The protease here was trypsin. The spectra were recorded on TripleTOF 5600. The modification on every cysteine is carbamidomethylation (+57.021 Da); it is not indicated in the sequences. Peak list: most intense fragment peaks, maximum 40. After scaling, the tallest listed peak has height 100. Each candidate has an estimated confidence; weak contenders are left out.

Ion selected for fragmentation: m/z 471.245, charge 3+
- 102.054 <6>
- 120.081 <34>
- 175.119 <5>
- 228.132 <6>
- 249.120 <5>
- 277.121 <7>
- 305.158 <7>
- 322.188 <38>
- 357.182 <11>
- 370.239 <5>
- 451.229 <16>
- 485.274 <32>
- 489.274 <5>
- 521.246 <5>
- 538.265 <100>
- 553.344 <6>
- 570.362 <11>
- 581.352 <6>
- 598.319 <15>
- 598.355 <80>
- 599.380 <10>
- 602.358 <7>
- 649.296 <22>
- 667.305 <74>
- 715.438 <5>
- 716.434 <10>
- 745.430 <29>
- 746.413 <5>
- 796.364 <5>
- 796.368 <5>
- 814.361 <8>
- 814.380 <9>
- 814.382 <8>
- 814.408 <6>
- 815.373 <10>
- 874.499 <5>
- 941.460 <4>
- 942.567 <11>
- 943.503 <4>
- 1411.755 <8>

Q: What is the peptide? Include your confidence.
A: KLQDIFESEFR 99%

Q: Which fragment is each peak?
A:
m/z 538.27: y4
m/z 598.36: b5
m/z 667.31: y5
m/z 322.19: y2
m/z 120.08: immonium F
m/z 485.27: b4
m/z 745.43: b6
m/z 649.30: y5-H2O
m/z 451.23: y3
m/z 570.36: a5
m/z 814.38: y6
m/z 305.16: y2-NH3
m/z 277.12: int. FE
m/z 102.05: immonium E
m/z 796.36: y6-H2O
m/z 370.24: b3
m/z 175.12: y1
m/z 943.50: b8-H2O